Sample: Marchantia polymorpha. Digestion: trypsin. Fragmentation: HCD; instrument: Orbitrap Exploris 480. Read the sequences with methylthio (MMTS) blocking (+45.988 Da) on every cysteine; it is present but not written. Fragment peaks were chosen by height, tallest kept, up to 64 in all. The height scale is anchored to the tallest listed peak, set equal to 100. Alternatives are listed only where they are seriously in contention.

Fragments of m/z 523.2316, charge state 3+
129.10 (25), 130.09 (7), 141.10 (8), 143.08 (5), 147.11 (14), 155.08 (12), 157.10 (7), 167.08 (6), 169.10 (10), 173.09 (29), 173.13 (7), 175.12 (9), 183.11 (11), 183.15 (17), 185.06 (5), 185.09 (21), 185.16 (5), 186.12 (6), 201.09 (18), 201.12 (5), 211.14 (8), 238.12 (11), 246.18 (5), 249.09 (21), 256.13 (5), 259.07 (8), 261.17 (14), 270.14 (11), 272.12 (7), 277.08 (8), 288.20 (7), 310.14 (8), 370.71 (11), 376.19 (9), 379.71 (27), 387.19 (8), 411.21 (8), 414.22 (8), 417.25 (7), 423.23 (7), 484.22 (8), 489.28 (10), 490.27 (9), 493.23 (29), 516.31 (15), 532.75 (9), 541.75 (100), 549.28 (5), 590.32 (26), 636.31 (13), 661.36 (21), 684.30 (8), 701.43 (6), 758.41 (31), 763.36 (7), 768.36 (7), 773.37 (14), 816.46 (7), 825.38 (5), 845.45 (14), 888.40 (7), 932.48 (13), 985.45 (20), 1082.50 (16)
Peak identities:
m/z 147.11: y1 +K
m/z 246.18: y2 +V
m/z 825.38: y8
m/z 684.30: y14++
m/z 201.09: b2 +AE
m/z 272.12: b3 +A
m/z 129.10: y1-H2O
m/z 130.09: y1-NH3
m/z 173.09: a2
Best hit: AEAAEAAEEADNGAVK + a sodium ion in place of a proton (+21.982 Da) (site open)
Est. probability: 40%
Neutral mass: 1566.673 Da